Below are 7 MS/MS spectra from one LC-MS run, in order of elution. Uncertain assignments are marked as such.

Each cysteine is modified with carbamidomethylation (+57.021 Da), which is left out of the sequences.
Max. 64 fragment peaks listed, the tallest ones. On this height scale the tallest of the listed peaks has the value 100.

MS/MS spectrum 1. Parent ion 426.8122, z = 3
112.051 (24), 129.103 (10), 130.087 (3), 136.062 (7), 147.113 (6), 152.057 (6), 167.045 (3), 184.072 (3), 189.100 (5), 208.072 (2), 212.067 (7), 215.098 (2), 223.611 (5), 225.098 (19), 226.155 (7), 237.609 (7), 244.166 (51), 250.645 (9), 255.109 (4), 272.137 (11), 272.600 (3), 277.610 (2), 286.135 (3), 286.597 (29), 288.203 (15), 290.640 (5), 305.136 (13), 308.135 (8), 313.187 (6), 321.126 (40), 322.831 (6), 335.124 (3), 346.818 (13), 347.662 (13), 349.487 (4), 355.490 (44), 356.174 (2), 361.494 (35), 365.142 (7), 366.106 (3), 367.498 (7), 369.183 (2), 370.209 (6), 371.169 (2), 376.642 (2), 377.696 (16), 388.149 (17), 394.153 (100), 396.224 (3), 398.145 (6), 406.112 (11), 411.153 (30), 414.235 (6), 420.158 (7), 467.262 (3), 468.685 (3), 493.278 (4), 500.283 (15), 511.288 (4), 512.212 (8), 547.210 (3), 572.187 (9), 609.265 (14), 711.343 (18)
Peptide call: SHT[Phospho]PS[Phospho]PTS[Phospho]PK
Confidence in the match: probable, 95%
Precursor mass error: +1.3 ppm
Explained intensity: 42%
From protein: Adenylyl cyclase-associated protein 2 (CAP2, P40123)
Organism: Homo sapiens
Fragment annotation:
112.051 24 none
129.103 10 y1-18
130.087 3 y1-17
136.062 7 none
147.113 6 y1
152.057 6 none
167.045 3 none
184.072 3 none
189.100 5 none
208.072 2 none
212.067 7 none
215.098 2 none
223.611 5 none
225.098 19 b2
226.155 7 y2-18
237.609 7 none
244.166 51 y2
250.645 9 none
255.109 4 none
272.137 11 none
272.600 3 none
277.610 2 none
286.135 3 none
286.597 29 b5-98^2+
288.203 15 none
290.640 5 none
305.136 13 y5^2+
308.135 8 b3-98
313.187 6 y3-98
321.126 40 none
322.831 6 none
335.124 3 b6-98^2+
346.818 13 none
347.662 13 none
349.487 4 none
355.490 44 none
356.174 2 none
361.494 35 none
365.142 7 none
366.106 3 internal S[Phospho]PT
367.498 7 none
369.183 2 none
370.209 6 none
371.169 2 none
376.642 2 none
377.696 16 none
388.149 17 none
394.153 100 prec-98^3+
396.224 3 none
398.145 6 none
406.112 11 b3
411.153 30 none
414.235 6 y4-98
420.158 7 none
467.262 3 none
468.685 3 none
493.278 4 none
500.283 15 none
511.288 4 y5-98
512.212 8 y4
547.210 3 y9-98^2+
572.187 9 b5-98
609.265 14 y5
711.343 18 none

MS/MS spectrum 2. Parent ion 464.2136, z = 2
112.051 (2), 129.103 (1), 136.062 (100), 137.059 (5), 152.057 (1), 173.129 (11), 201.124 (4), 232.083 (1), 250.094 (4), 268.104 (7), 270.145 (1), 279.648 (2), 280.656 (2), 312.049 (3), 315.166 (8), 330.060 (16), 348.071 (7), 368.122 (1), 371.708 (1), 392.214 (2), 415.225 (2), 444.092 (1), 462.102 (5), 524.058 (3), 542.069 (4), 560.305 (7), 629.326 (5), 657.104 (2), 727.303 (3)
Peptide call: SLS[Phospho]PASSAK
Confidence in the match: secure, 99%
Precursor mass error: +1.7 ppm
Explained intensity: 23%
From protein: Cyclin-dependent kinase 5 activator 2 (CDK5R2, Q13319)
Organism: Homo sapiens
Fragment annotation:
112.051 2 none
129.103 1 y1-18
136.062 100 none
137.059 5 none
152.057 1 none
173.129 11 a2
201.124 4 b2
232.083 1 none
250.094 4 none
268.104 7 none
270.145 1 b3-98
279.648 2 none
280.656 2 y6^2+
312.049 3 none
315.166 8 y7-98^2+
330.060 16 none
348.071 7 none
368.122 1 b3
371.708 1 y8-98^2+
392.214 2 y4
415.225 2 prec-98^2+
444.092 1 none
462.102 5 none
524.058 3 none
542.069 4 none
560.305 7 y6
629.326 5 y7-98
657.104 2 none
727.303 3 y7

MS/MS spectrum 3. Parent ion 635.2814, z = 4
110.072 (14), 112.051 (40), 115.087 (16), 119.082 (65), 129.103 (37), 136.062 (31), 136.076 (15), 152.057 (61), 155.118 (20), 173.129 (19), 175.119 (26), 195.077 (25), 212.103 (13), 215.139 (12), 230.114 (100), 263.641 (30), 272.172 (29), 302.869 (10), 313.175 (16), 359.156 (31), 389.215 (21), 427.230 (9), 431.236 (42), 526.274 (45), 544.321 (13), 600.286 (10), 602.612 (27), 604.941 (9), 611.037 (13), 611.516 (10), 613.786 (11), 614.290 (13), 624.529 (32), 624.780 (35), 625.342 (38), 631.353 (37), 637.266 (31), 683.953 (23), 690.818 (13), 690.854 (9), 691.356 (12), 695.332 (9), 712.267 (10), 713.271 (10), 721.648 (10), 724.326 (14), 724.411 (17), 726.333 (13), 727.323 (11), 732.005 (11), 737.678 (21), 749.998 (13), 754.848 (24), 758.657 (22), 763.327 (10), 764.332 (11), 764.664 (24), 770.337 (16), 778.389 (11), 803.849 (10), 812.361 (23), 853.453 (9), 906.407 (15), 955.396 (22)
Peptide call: TQELRSAKDS[Phospho]DDEEEVVHVDR via the M+1 peak
Confidence in the match: probable, 85%
Explained intensity: 35%
From protein: Syntaxin-1B (STX1B, P61266)
Organism: Homo sapiens
Fragment annotation:
110.072 14 H immonium
112.051 40 none
115.087 16 none
119.082 65 none
129.103 37 none
136.062 31 none
136.076 15 none
152.057 61 none
155.118 20 none
173.129 19 none
175.119 26 y1
195.077 25 none
212.103 13 b2-18
215.139 12 none
230.114 100 b2
263.641 30 y4^2+
272.172 29 none
302.869 10 none
313.175 16 y5^2+
359.156 31 b3
389.215 21 y3
427.230 9 y7^2+
431.236 42 none
526.274 45 y4
544.321 13 none
600.286 10 none
602.612 27 none
604.941 9 none
611.037 13 none
611.516 10 none
613.786 11 y10^2+
614.290 13 y10^2+ iso1
624.529 32 none
624.780 35 none
625.342 38 y5
631.353 37 none
637.266 31 y16^3+
683.953 23 none
690.818 13 none
690.854 9 none
691.356 12 none
695.332 9 none
712.267 10 none
713.271 10 none
721.648 10 none
724.326 14 none
724.411 17 y6
726.333 13 none
727.323 11 none
732.005 11 none
737.678 21 none
749.998 13 b19^3+
754.848 24 none
758.657 22 none
763.327 10 y13-98^2+
764.332 11 none
764.664 24 none
770.337 16 none
778.389 11 none
803.849 10 none
812.361 23 none
853.453 9 y7
906.407 15 y16-98^2+
955.396 22 y16^2+

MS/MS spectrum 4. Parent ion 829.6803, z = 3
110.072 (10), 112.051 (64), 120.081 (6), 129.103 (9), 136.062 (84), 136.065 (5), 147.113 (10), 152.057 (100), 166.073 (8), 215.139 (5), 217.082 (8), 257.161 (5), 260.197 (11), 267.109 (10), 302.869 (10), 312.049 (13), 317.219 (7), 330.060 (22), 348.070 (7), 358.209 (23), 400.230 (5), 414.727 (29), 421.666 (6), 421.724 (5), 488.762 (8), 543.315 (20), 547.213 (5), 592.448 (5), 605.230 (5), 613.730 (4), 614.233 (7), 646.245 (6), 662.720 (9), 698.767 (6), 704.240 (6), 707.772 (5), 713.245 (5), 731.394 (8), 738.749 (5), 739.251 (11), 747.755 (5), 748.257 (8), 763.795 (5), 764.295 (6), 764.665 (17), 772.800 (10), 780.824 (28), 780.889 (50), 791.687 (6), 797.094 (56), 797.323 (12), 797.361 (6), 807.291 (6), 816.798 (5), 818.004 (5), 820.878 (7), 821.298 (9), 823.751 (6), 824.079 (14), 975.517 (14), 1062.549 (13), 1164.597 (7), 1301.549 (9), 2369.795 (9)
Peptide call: HEKDS[Phospho]ESSNDDTSFPSTPEGIK
Confidence in the match: outside chance, 35%
Lower-ranked matches: HEKDSES[Phospho]SNDDTSFPSTPEGIK (outside chance, 25%); HEKDSESS[Phospho]NDDTSFPSTPEGIK (outside chance, 25%)
From protein: Reticulon-4 (RTN4, Q9NQC3)
Organism: Homo sapiens
Fragment annotation, taking the likeliest candidate:
110.072 10 H immonium
112.051 64 none
120.081 6 F immonium
129.103 9 y1-18
136.062 84 none
136.065 5 none
147.113 10 y1
152.057 100 none
166.073 8 none
215.139 5 none
217.082 8 none
257.161 5 none
260.197 11 y2
267.109 10 b2
302.869 10 none
312.049 13 none
317.219 7 y3
330.060 22 none
348.070 7 none
358.209 23 none
400.230 5 none
414.727 29 y8^2+
421.666 6 none
421.724 5 none
488.762 8 none
543.315 20 y5
547.213 5 none
592.448 5 none
605.230 5 none
613.730 4 b11-98^2+
614.233 7 none
646.245 6 none
662.720 9 b11^2+
698.767 6 none
704.240 6 b12-18^2+
707.772 5 b13-98^2+
713.245 5 b12^2+
731.394 8 y7
738.749 5 none
739.251 11 none
747.755 5 b13-18^2+
748.257 8 b13-18^2+ iso1
763.795 5 none
764.295 6 none
764.665 17 none
772.800 10 none
780.824 28 none
780.889 50 none
791.687 6 none
797.094 56 none
797.323 12 none
797.361 6 none
807.291 6 none
816.798 5 none
818.004 5 none
820.878 7 none
821.298 9 none
823.751 6 none
824.079 14 none
975.517 14 y9
1062.549 13 y10
1164.597 7 none
1301.549 9 none
2369.795 9 none

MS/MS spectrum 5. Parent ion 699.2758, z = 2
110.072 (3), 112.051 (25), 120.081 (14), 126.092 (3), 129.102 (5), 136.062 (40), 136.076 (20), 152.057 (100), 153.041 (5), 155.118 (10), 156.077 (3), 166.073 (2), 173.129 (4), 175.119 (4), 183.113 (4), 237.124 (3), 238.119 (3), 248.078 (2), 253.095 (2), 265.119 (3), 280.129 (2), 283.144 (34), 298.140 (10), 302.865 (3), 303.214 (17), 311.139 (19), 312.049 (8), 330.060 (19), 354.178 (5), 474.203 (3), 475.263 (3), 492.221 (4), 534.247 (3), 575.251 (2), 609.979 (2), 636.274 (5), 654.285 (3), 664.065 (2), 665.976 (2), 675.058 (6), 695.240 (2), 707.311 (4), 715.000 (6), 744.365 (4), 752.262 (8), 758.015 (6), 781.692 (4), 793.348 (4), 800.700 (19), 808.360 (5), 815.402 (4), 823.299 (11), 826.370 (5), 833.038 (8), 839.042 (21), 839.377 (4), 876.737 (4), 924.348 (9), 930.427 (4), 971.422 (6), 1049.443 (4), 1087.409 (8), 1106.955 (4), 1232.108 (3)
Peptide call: FYYTAGSSS[Phospho]PTH
Confidence in the match: favoured, 70%
Lower-ranked matches: FYYTAGSS[Phospho]SPTH (outside chance, 15%); FYYTAGS[Phospho]SSPTH (outside chance, 15%)
From protein: Claudin-11 (CLDN11, O75508)
Organism: Homo sapiens
Fragment annotation, taking the likeliest candidate:
110.072 3 H immonium
112.051 25 none
120.081 14 F immonium
126.092 3 none
129.102 5 none
136.062 40 none
136.076 20 Y immonium
152.057 100 none
153.041 5 none
155.118 10 none
156.077 3 y1
166.073 2 none
173.129 4 none
175.119 4 none
183.113 4 none
237.124 3 none
238.119 3 none
248.078 2 none
253.095 2 none
265.119 3 none
280.129 2 none
283.144 34 a2
298.140 10 none
302.865 3 none
303.214 17 none
311.139 19 b2
312.049 8 none
330.060 19 none
354.178 5 y3
474.203 3 b3
475.263 3 none
492.221 4 none
534.247 3 none
575.251 2 b4
609.979 2 none
636.274 5 none
654.285 3 y7-98
664.065 2 none
665.976 2 none
675.058 6 none
695.240 2 y6
707.311 4 none
715.000 6 none
744.365 4 none
752.262 8 y7
758.015 6 none
781.692 4 none
793.348 4 none
800.700 19 none
808.360 5 none
815.402 4 none
823.299 11 y8
826.370 5 y9-98
833.038 8 none
839.042 21 none
839.377 4 none
876.737 4 none
924.348 9 y9
930.427 4 none
971.422 6 none
1049.443 4 none
1087.409 8 y10
1106.955 4 none
1232.108 3 none

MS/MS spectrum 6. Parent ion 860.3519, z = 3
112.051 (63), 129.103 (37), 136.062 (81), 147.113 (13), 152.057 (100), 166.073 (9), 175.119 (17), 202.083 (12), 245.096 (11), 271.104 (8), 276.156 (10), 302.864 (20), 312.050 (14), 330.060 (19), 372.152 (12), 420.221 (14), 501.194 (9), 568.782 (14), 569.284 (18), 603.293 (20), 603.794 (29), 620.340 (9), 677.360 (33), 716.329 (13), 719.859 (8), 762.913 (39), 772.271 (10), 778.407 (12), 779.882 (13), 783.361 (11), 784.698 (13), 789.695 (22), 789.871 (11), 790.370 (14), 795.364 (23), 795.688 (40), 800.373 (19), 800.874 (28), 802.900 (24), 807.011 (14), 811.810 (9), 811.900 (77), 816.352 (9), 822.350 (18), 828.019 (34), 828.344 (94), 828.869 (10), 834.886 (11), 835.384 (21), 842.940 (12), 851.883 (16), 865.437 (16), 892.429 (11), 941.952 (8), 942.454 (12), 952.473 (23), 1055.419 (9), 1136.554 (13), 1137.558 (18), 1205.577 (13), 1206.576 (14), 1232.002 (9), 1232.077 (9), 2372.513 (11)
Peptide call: SNS[Phospho]TETLS[Phospho]PAKS[Phospho]PSSSTGSIASSR
Confidence in the match: probable, 95%
Precursor mass error: +3.9 ppm
Explained intensity: 31%
From protein: Disintegrin and metalloproteinase domain-containing protein 22 (ADAM22, Q9P0K1)
Organism: Homo sapiens
Fragment annotation:
112.051 63 none
129.103 37 none
136.062 81 none
147.113 13 none
152.057 100 none
166.073 9 none
175.119 17 y1
202.083 12 b2
245.096 11 none
271.104 8 b3-98
276.156 10 none
302.864 20 none
312.050 14 none
330.060 19 none
372.152 12 b4-98
420.221 14 y4
501.194 9 b5-98
568.782 14 y12^2+
569.284 18 y12^2+ iso1
603.293 20 y13-98^2+
603.794 29 y13-98^2+ iso1
620.340 9 y6
677.360 33 y7
716.329 13 y14^2+
719.859 8 none
762.913 39 none
772.271 10 none
778.407 12 y8
779.882 13 none
783.361 11 none
784.698 13 none
789.695 22 none
789.871 11 none
790.370 14 none
795.364 23 none
795.688 40 none
800.373 19 y16^2+
800.874 28 y16^2+ iso1
802.900 24 none
807.011 14 none
811.810 9 none
811.900 77 none
816.352 9 none
822.350 18 none
828.019 34 none
828.344 94 none
828.869 10 none
834.886 11 y17-98^2+
835.384 21 y17-98^2+ iso1
842.940 12 none
851.883 16 none
865.437 16 y9
892.429 11 none
941.952 8 y19-98^2+
942.454 12 y19-98^2+ iso1
952.473 23 y10
1055.419 9 none
1136.554 13 y12
1137.558 18 y12 iso1
1205.577 13 y13-98
1206.576 14 y13-98 iso1
1232.002 9 none
1232.077 9 none
2372.513 11 none

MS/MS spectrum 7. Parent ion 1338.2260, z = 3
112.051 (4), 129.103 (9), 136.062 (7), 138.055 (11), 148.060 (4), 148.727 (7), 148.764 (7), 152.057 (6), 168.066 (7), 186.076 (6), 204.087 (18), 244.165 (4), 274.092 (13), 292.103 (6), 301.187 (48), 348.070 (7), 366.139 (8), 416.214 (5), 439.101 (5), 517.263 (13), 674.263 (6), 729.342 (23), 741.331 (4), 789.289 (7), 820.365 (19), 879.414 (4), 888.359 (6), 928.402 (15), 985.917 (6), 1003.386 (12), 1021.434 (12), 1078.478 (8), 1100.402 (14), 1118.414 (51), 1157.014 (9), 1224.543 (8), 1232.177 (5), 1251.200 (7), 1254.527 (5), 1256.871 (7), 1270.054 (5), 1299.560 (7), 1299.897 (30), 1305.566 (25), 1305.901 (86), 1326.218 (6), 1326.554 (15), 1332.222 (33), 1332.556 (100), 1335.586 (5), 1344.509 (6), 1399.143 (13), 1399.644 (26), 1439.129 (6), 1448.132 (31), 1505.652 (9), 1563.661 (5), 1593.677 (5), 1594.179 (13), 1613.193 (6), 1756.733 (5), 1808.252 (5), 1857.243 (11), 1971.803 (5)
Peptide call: EDEKGDDVDDPENQNSALADTDASGGLT[Phospho]KESPDTN[Deamidated]GPK
Confidence in the match: probable, 90%
Precursor mass error: +1.5 ppm
Explained intensity: 72%
From protein: A-kinase anchor protein 12 (AKAP12, Q02952)
Organism: Homo sapiens
Fragment annotation:
112.051 4 none
129.103 9 y1-18
136.062 7 none
138.055 11 none
148.060 4 none
148.727 7 none
148.764 7 none
152.057 6 none
168.066 7 none
186.076 6 none
204.087 18 none
244.165 4 y2
274.092 13 none
292.103 6 none
301.187 48 y3
348.070 7 none
366.139 8 none
416.214 5 y4
439.101 5 none
517.263 13 y5
674.263 6 b6
729.342 23 y7
741.331 4 y14^2+
789.289 7 b7
820.365 19 y16^2+
879.414 4 y18-98^2+
888.359 6 b8
928.402 15 y18^2+
985.917 6 y19^2+
1003.386 12 b9
1021.434 12 y20^2+
1078.478 8 none
1100.402 14 b10-18
1118.414 51 b10
1157.014 9 y23^2+
1224.543 8 none
1232.177 5 none
1251.200 7 none
1254.527 5 y11
1256.871 7 y36^3+
1270.054 5 none
1299.560 7 none
1299.897 30 none
1305.566 25 prec-98^3+
1305.901 86 prec-98^3+ iso1
1326.218 6 none
1326.554 15 none
1332.222 33 prec-18^3+
1332.556 100 prec-17^3+
1335.586 5 none
1344.509 6 b12
1399.143 13 y28-98^2+
1399.644 26 y28-98^2+ iso1
1439.129 6 y28-18^2+
1448.132 31 y28^2+
1505.652 9 y29^2+
1563.661 5 none
1593.677 5 b31-98^2+
1594.179 13 b31-98^2+ iso1
1613.193 6 none
1756.733 5 none
1808.252 5 none
1857.243 11 none
1971.803 5 b18

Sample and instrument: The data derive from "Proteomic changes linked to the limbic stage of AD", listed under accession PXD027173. This sample is of Homo sapiens origin. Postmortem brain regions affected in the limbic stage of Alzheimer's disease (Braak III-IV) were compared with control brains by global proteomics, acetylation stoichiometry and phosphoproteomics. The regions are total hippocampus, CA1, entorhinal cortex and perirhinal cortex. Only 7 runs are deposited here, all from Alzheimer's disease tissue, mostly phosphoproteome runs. Proteins were subjected to digestion with trypsin. The spectra come from Q Exactive HF, and fragmentation was by HCD.